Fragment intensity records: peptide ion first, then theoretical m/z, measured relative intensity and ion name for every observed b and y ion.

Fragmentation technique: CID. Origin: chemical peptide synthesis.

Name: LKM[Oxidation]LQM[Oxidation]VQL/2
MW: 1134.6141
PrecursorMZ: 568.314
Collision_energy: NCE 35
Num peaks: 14
242.186 8 b2+
260.160 6 y2+
359.229 2 y3+
389.222 3 b3+
438.738 14 b7++
502.767 100 b8++
506.264 4 y4+
511.772 1 y8++
630.364 6 b5+
634.323 2 y5+
777.400 5 b6+
876.468 22 b7+
894.442 2 y7+
1004.527 1 b8+

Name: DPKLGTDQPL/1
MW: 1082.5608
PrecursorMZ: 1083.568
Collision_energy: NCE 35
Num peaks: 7
612.335 5 b6+
727.362 2 b7+
743.393 1 y7+
855.421 5 b8+
871.488 5 y8+
952.473 2 b9+
968.541 100 y9+

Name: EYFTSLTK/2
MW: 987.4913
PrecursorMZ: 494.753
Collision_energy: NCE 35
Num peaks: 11
147.113 11 y1+
248.160 26 y2+
275.166 11 y5++
293.113 6 b2+
348.700 32 y6++
361.245 20 y3+
430.232 3 y7++
440.182 2 b3+
448.277 100 y4+
549.324 85 y5+
696.393 39 y6+

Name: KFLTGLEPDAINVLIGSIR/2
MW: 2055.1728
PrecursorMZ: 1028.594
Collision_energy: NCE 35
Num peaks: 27
389.255 2 b3+
432.257 5 y4+
490.302 1 b4+
545.341 3 y5+
547.324 2 b5+
658.425 8 y6+
660.408 8 b6+
757.493 2 y7+
789.451 25 b7+
834.470 1 y16++
871.536 9 y8+
964.546 2 y18++
984.620 5 y9+
1001.530 9 b9+
1055.657 18 y10+
1072.567 2 b10+
1170.684 3 y11+
1185.651 4 b11+
1267.737 100 y12+
1396.779 25 y13+
1398.763 4 b13+
1509.864 5 y14+
1511.847 2 b14+
1566.885 12 y15+
1624.931 5 b15+
1667.933 8 y16+
1781.017 3 y17+

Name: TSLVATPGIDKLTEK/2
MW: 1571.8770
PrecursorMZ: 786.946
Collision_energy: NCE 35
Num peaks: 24
302.171 3 b3+
377.203 2 y3+
401.239 3 b4+
472.277 4 b5+
490.287 2 y4+
500.787 5 y9++
551.311 4 y10++
573.324 5 b6+
586.830 7 y11++
618.382 10 y5+
636.364 11 y12++
692.906 9 y13++
733.409 4 y6+
736.422 5 y14++
903.515 5 y8+
955.509 3 b10+
1000.567 100 y9+
1083.604 3 b11+
1101.615 34 y10+
1172.652 37 y11+
1196.688 3 b12+
1271.721 6 y12+
1297.736 5 b13+
1426.779 5 b14+

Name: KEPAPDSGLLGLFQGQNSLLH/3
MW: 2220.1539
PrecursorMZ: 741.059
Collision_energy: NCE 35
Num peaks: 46
258.145 3 b2+
269.161 5 y2+
356.193 1 y6++
382.245 9 y3+
426.235 13 b4+
448.230 8 b9++
469.277 15 y4+
504.772 13 b10++
522.267 33 y9++
523.287 4 b5+
533.282 7 b11++
578.809 6 y10++
583.320 27 y5+
589.824 30 b12++
607.320 13 y11++
638.314 5 b6+
663.862 86 y12++
711.378 13 y6+
720.404 7 y13++
725.346 5 b7+
727.388 91 b14++
748.915 2 y14++
755.899 9 b15++
768.400 100 y7+
782.368 3 b8+
792.431 4 y15++
819.928 28 b16++
849.944 1 y16++
876.949 28 b17++
895.452 13 b9+
896.458 45 y8+
898.471 27 y17++
920.465 25 b18++
933.989 1 y18++
977.007 11 b19++
982.515 19 y19++
1008.536 20 b10+
1033.549 20 b20++
1043.527 40 y9+
1047.037 6 y20++
1065.557 12 b11+
1156.611 3 y10+
1178.642 22 b12+
1213.632 11 y11+
1325.710 10 b13+
1326.716 14 y12+

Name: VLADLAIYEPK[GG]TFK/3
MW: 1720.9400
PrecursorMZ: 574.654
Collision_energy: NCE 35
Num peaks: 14
213.160 6 b2+
367.713 3 y5++
513.766 4 y7++
583.345 2 b6+
605.827 2 y9++
662.369 1 y10++
696.429 3 b7+
719.882 5 y11++
734.420 8 y5+
755.401 100 y12++
811.943 6 y13++
859.492 1 b8+
863.462 3 y6+
1026.526 4 y7+

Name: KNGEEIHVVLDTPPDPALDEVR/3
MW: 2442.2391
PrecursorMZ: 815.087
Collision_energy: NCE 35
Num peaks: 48
274.187 5 y2+
400.219 3 y7++
403.230 3 y3+
404.701 8 b7++
429.209 1 b4+
454.235 11 b8++
503.769 13 b9++
506.259 4 y9++
518.257 3 y4+
554.785 100 y10++
558.252 4 b5+
560.311 20 b10++
605.309 8 y11++
617.825 35 b11++
631.341 2 y5+
668.349 59 b12++
671.336 8 b6+
702.378 4 y6+
716.875 24 b13++
719.365 5 y13++
765.402 4 b14++
768.899 4 y14++
799.431 35 y7+
808.395 6 b7+
822.915 1 b15++
871.441 4 b16++
886.963 5 y16++
907.463 10 b8+
914.458 3 y8+
943.505 4 y17++
963.502 5 b18++
1006.532 9 b9+
1008.026 6 y18++
1011.511 20 y9+
1021.015 4 b19++
1072.547 2 y19++
1085.537 6 b20++
1101.058 6 y20++
1108.563 55 y10+
1119.616 4 b10+
1135.071 5 b21++
1158.079 6 y21++
1209.611 10 y11+
1234.643 7 b11+
1324.638 8 y12+
1335.690 27 b12+
1437.722 4 y13+
1536.790 1 y14+

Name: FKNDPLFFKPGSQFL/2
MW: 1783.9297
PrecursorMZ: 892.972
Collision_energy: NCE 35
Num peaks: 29
276.171 5 b2+
388.719 1 y7++
390.214 5 b3+
505.241 51 b4+
551.282 1 y5+
602.293 1 b5+
617.835 1 b10++
640.856 2 y11++
646.345 3 b11++
648.335 52 y6+
689.861 1 b12++
698.369 5 y12++
715.377 14 b6+
753.891 17 b13++
776.430 36 y7+
819.438 12 y14++
827.425 36 b14++
862.446 25 b7+
923.499 26 y8+
1009.514 29 b8+
1070.567 23 y9+
1137.609 37 b9+
1183.651 4 y10+
1280.704 100 y11+
1291.683 1 b11+
1378.715 5 b12+
1395.731 7 y12+
1506.774 1 b13+
1509.774 14 y13+

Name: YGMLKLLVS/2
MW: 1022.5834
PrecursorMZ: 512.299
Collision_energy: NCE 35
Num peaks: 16
205.118 10 y2+
221.092 6 b2+
352.133 11 b3+
402.257 5 y7++
410.243 6 b7++
431.286 5 y4+
459.778 100 b8++
465.217 25 b4+
559.381 17 y5+
593.312 11 b5+
672.465 22 y6+
706.396 4 b6+
803.506 13 y7+
819.480 43 b7+
860.527 5 y8+
918.548 63 b8+

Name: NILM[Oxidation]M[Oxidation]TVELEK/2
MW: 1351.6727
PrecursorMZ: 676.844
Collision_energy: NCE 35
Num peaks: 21
228.134 21 b2+
276.155 7 y2+
341.218 23 b3+
389.239 14 y3+
433.220 3 y7++
488.254 14 b4+
506.738 3 y8++
518.282 21 y4+
563.280 100 y9++
617.350 8 y5+
619.822 9 y10++
635.289 8 b5+
718.398 10 y6+
736.337 4 b6+
835.405 7 b7+
865.434 21 y7+
964.448 7 b8+
1012.469 43 y8+
1077.532 6 b9+
1125.553 50 y9+
1206.574 11 b10+

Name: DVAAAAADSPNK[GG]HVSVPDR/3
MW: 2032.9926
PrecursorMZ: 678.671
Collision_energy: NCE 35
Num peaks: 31
215.103 10 b2+
286.140 20 b3+
287.153 2 y5++
357.177 18 b4+
387.199 32 y3+
405.217 2 y7++
428.214 23 b5+
486.267 5 y4+
499.251 21 b6+
526.286 3 y8++
570.288 18 b7+
573.299 33 y5+
583.307 44 y9++
631.834 34 y10++
672.367 6 y6+
681.823 1 b13++
685.315 2 b8+
731.358 12 b14++
732.863 84 y12++
768.382 69 y13++
772.347 5 b9+
774.874 1 b15++
803.900 100 y14++
809.426 8 y7+
824.408 4 b16++
839.419 80 y15++
874.937 34 y16++
910.456 43 y17++
930.448 14 b18++
1051.564 2 y8+
1362.640 2 b13+